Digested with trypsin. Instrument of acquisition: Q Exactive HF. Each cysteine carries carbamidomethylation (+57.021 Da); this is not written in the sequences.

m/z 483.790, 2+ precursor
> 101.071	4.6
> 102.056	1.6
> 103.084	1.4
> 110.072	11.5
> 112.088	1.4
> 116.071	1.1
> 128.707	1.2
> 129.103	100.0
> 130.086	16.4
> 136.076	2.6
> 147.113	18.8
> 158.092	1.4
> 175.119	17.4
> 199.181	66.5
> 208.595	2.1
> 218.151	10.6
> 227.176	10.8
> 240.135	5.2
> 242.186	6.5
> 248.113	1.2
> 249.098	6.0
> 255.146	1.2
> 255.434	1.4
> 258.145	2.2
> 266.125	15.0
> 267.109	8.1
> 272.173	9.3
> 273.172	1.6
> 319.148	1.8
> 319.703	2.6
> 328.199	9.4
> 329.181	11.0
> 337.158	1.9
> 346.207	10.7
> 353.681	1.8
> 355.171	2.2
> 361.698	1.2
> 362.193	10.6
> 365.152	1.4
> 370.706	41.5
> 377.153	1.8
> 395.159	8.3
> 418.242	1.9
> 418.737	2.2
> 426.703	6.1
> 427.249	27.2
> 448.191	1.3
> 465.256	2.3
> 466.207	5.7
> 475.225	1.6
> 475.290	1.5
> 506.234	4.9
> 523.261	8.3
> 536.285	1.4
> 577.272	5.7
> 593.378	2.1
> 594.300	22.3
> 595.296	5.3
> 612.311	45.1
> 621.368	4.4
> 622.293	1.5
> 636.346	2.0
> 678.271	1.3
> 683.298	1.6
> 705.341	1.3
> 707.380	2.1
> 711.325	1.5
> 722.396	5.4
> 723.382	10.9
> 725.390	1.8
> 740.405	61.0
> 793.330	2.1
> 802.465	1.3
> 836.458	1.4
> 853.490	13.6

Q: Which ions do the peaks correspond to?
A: imm. Q = 101.071; imm. E = 102.056; imm. H = 110.072; y1-H2O = 129.103; y1-NH3 = 130.086; y1 = 147.113; a2 = 199.181; y2 = 218.151; b2 = 227.176; KE-H2O internal = 240.135; LK internal = 242.186; EH-H2O internal = 249.098; KE internal = 258.145; HQ internal = 266.125; EH internal = 267.109; y3-H2O = 328.199; y3-NH3 = 329.181; y3 = 346.207; y6-H2O(2+) = 361.698; y6-NH3(2+) = 362.193; y6(2+) = 370.706; y7-H2O(2+) = 418.242; y7-NH3(2+) = 418.737; y7(2+) = 427.249; y4-H2O = 465.256; EHQA internal = 466.207; KEHQ internal = 523.261; a5 = 593.378; y5-H2O = 594.300; y5 = 612.311; b5 = 621.368; y6-H2O = 722.396; y6-NH3 = 723.382; y6 = 740.405; y7-NH3 = 836.458; y7 = 853.490

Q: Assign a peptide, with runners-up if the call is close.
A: LLKEHQAK (firm)

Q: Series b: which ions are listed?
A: b2 and b5.

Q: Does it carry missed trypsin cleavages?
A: No cut occurred after K3, so the count is 1.